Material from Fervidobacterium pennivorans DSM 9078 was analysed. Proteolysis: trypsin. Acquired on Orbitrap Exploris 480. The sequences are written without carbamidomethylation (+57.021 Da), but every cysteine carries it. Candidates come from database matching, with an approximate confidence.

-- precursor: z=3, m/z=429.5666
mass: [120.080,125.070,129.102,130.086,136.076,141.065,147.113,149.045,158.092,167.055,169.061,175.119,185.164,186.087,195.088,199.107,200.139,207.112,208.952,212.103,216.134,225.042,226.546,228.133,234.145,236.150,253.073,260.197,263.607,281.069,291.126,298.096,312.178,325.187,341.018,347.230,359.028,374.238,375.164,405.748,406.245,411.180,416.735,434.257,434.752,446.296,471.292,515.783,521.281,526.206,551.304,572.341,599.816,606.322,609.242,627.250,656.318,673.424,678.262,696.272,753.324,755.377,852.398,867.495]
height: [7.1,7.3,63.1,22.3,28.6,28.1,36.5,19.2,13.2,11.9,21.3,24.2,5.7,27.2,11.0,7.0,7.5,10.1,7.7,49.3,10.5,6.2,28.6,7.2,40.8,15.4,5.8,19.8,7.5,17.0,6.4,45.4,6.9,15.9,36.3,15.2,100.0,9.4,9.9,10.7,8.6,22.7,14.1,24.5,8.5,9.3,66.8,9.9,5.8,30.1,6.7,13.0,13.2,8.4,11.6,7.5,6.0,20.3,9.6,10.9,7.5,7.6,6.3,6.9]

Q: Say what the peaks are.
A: 129.102 (y1-H2O+); 130.086 (y1-NH3+); 136.076 (imm Y); 147.113 (y1+); 158.092 (a2+); 169.061 (b2-NH3+); 186.087 (b2+); 216.134 (y2-H2O+); 228.133 (GAV internal); 234.145 (y2+); 347.230 (y3+); 405.748 (y8++); 434.257 (y9++); 446.296 (y4+); 515.783 (y10++); 551.304 (y11++); 599.816 (y12-NH3++); 673.424 (y7+); 867.495 (y9+)

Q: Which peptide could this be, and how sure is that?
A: ANAYGHGAVVLSK (prob. 0.99)
Another precursor seems to contribute: CHIDTSTPNLK/3 at m/z 429.21, with 260.197 (y2+); 298.096 (b2+); 374.238 (y3+); 411.180 (b3+); 471.292 (y4+); 526.206 (b4+); 572.341 (y5+)